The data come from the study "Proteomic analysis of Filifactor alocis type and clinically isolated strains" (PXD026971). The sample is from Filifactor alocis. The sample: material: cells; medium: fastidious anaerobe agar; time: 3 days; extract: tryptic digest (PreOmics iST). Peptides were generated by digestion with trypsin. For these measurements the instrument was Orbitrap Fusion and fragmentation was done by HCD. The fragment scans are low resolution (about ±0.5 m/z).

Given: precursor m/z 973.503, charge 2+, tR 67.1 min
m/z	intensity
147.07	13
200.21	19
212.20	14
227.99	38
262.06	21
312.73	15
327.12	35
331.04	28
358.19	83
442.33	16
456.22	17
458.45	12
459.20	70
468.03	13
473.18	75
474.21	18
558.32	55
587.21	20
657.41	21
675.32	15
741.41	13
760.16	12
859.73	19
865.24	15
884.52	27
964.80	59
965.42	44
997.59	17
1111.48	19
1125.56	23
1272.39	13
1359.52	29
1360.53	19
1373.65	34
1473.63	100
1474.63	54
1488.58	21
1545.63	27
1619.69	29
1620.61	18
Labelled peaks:
147.07,y1
227.99,b2
262.06,y2
327.12,b3
468.03,b5-NH3
473.18,y4
474.21,y4 iso1
587.21,y5
760.16,y13++
859.73,y15++
964.80,precursor-H2O++
1111.48,b10
1359.52,b12
1360.53,b12 iso1
1473.63,b13
1474.63,b13 iso1
1619.69,y14
1620.61,y14 iso1
Top hit: NLVTGVLREETFNPNDK (very high)
Chemical formula: C84H136N24O29; Calculated monoisotopic mass: 1944.9905 Da; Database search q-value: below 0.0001; Protein match: Elongation factor P (efp, D6GTV0); Position in protein: 43-59; Observed mass: 1944.991 Da